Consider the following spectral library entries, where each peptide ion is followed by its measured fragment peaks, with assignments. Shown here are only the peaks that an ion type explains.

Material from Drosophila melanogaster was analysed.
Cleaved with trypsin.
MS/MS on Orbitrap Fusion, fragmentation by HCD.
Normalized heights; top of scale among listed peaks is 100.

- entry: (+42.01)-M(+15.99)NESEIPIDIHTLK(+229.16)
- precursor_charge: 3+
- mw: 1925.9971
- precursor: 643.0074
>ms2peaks
(190.053, 57) [b1]; (230.170, 100) [cleaved tag]; (304.096, 14) [b2]; (326.171, 53) [int. PID]; (355.231, 12) [y4-H2O 2+]; (364.236, 14) [y4 2+]
(376.275, 61) [y1]; (433.138, 7) [b3]; (439.255, 12) [int. IPID]; (489.359, 39) [y2]; (576.315, 7) [int. PIDIH]; (583.360, 19) [y8 2+]
(583.862, 23) [y8 2+ M+1]; (590.407, 64) [y3]; (709.456, 8) [y4-H2O]; (727.466, 41) [y4]; (840.550, 11) [y5]; (955.576, 12) [y6]
(1165.712, 14) [y8]; (1166.717, 15) [y8 M+1]
Confidence: 0.99

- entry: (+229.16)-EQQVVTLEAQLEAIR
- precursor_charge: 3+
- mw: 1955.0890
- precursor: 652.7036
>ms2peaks
(175.119, 21) [y1]; (183.113, 7) [int. VT-H2O]; (187.144, 14) [int. TL-CO]; (201.087, 6) [int. EA]; (201.123, 6) [int. VT]; (215.139, 13) [int. TL]
(230.170, 28) [cleaved tag]; (243.134, 8) [int. LE]; (359.212, 10) [b1]; (359.239, 15) [y3]; (487.271, 29) [b2]; (488.282, 18) [y4]
(587.334, 13) [a3]; (601.366, 22) [y5]; (615.329, 100) [b3]; (686.403, 13) [a4]; (714.398, 70) [b4]; (729.425, 19) [y6]
(790.450, 8) [y14-H2O 2+]; (800.462, 43) [y7]; (813.466, 28) [b5]; (896.503, 24) [b6-H2O]; (911.493, 6) [y8-H2O]; (914.513, 20) [b6]
(929.504, 40) [y8]; (1042.588, 17) [y9]; (1143.635, 29) [y10]; (1242.704, 8) [y11]
Confidence: 0.99

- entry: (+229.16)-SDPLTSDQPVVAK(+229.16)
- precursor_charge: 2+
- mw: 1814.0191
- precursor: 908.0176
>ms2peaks
(169.134, 2) [int. PV-CO]; (183.149, 2) [int. PL-CO]; (197.129, 3) [int. PV]; (211.144, 2) [int. PL]; (230.170, 31) [cleaved tag]; (289.207, 4) [a1]
(296.197, 2) [int. PVV]; (312.192, 2) [int. PLT]; (317.202, 10) [b1]; (331.125, 2) [int. SDQ]; (376.276, 24) [y1]; (414.219, 4) [b2-H2O]
(432.174, 2) [int. TSDQ]; (432.229, 100) [b2]; (447.313, 29) [y2]; (514.251, 3) [int. PLTSD]; (529.282, 5) [b3]; (546.382, 20) [y3]
(614.372, 9) [a4]; (642.311, 3) [int. PLTSDQ]; (642.367, 14) [b4]; (645.450, 3) [y4]; (715.419, 2) [a5]; (725.404, 4) [b5-H2O]
(742.503, 35) [y5]; (743.415, 7) [b5]; (812.437, 1) [b6-H2O]; (830.447, 3) [b6]; (853.535, 11) [y6-NH3]; (870.562, 12) [y6]
(899.013, 3) [prec-H2O 2+]; (927.463, 3) [b7-H2O]; (945.474, 29) [b7]; (985.589, 3) [y7]; (1045.538, 4) [a8]; (1055.522, 2) [b8-H2O]
(1072.621, 6) [y8]; (1073.532, 17) [b8]; (1170.585, 2) [b9]; (1173.669, 5) [y9]; (1241.659, 2) [a10]; (1269.654, 5) [b10]
(1368.722, 3) [b11]; (1383.806, 10) [y11]; (1439.760, 1) [b12]
Confidence: 0.99

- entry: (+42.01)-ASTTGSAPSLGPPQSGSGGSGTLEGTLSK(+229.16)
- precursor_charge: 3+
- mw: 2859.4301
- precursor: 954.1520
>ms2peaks
(155.081, 17) [int. GP]; (167.081, 10) [int. PS-H2O]; (185.092, 24) [int. PS]; (201.087, 10) [b2]; (226.118, 15) [int. PQ]; (230.170, 82) [cleaved tag]
(256.129, 11) [int. SAP]; (284.124, 66) [b3-H2O]; (302.134, 20) [b3]; (323.171, 23) [int. PPQ]; (355.197, 11) [int. PSLG]; (376.275, 70) [y1]
(380.192, 12) [int. GPPQ]; (385.171, 82) [b4-H2O]; (403.182, 20) [b4]; (410.203, 13) [int. PPQS]; (442.192, 51) [b5-H2O]; (463.307, 100) [y2]
(467.224, 9) [int. PPQSG]; (529.224, 34) [b6-H2O]; (576.391, 44) [y3]; (600.261, 12) [b7-H2O]; (677.438, 19) [y4]; (716.449, 10) [y5-H2O]
(734.460, 86) [y5]; (845.492, 12) [y6-H2O]; (863.503, 46) [y6]; (936.488, 12) [y18-NH3 2+]; (944.992, 17) [y18 2+]; (976.587, 19) [y7]
(1134.653, 15) [y9]; (1335.726, 8) [y12]; (1479.783, 14) [y14]; (1566.816, 11) [y15]; (1567.816, 15) [y15 M+1]
Confidence: 0.99

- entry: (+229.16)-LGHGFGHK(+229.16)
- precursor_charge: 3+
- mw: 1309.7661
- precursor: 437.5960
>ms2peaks
(120.081, 23) [imm(F)]; (167.093, 18) [int. GH-CO]; (195.088, 17) [int. GH]; (230.170, 73) [cleaved tag]; (252.109, 3) [int. GHG]; (257.171, 36) [y2 2+]
(269.171, 62) [b3 2+]; (285.682, 13) [y3 2+]; (288.676, 2) [b4-H2O 2+]; (297.682, 22) [b4 2+]; (315.259, 14) [a1]; (343.254, 20) [b1]
(359.215, 3) [y4 2+]; (359.249, 3) [y1-NH3]; (372.281, 5) [a2]; (376.275, 100) [y1]; (387.726, 3) [y5 2+]; (399.178, 2) [int. GHGF]
(399.726, 2) [b6 2+]; (400.275, 91) [b2]; (456.256, 2) [y6 2+]; (509.340, 23) [a3]; (513.335, 24) [y2]; (537.335, 21) [b3]
(566.361, 6) [a4]; (570.356, 38) [y3]; (594.356, 33) [b4]; (713.430, 18) [a5]; (717.425, 8) [y4]; (741.424, 10) [b5]
(770.451, 3) [a6]; (774.446, 11) [y5]; (798.446, 12) [b6]
Confidence: 0.99